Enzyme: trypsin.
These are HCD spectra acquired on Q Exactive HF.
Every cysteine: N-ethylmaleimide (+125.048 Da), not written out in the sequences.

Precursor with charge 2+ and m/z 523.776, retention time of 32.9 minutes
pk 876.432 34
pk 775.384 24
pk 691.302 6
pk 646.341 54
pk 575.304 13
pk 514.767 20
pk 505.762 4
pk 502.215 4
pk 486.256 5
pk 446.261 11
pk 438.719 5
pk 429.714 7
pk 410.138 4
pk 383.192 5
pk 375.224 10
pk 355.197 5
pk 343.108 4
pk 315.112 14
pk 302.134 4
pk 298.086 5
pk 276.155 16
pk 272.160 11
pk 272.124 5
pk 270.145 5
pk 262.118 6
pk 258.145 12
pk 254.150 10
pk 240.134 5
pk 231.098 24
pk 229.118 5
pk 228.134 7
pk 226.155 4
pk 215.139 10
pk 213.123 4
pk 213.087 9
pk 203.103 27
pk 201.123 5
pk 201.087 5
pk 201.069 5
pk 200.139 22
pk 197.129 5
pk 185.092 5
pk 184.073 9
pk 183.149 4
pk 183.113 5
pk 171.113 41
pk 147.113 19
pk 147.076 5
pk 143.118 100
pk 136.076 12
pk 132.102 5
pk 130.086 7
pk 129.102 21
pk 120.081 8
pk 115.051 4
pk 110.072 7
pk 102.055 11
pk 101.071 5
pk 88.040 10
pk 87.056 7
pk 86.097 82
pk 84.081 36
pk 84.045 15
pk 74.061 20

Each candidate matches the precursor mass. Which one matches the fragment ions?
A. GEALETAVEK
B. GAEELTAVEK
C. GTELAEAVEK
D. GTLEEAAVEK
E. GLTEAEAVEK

The answer is GLTEAEAVEK, option E.

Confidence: very likely
Ion assignments:
m/z 74.061: immonium T
m/z 84.045: immonium E-H2O
m/z 84.081: immonium K-NH3
m/z 86.097: immonium L/I
m/z 102.055: immonium E
m/z 129.102: y1-H2O
m/z 130.086: y1-NH3
m/z 143.118: a2
m/z 147.113: y1
m/z 171.113: b2
m/z 197.129: internal LT-H2O
m/z 201.087: internal EA
m/z 201.123: internal VE-CO
m/z 203.103: internal TE-CO
m/z 213.087: internal TE-H2O
m/z 215.139: internal LT
m/z 229.118: internal VE
m/z 231.098: internal TE
m/z 254.150: b3-H2O
m/z 258.145: y2-H2O
m/z 272.124: internal AEA
m/z 272.160: b3
m/z 276.155: y2
m/z 302.134: internal TEA
m/z 375.224: y3
m/z 383.192: b4-H2O
m/z 429.714: y8-H2O++
m/z 438.719: y8++
m/z 446.261: y4
m/z 486.256: y9-H2O++
m/z 514.767: precursor-H2O++
m/z 575.304: y5
m/z 646.341: y6
m/z 775.384: y7
m/z 876.432: y8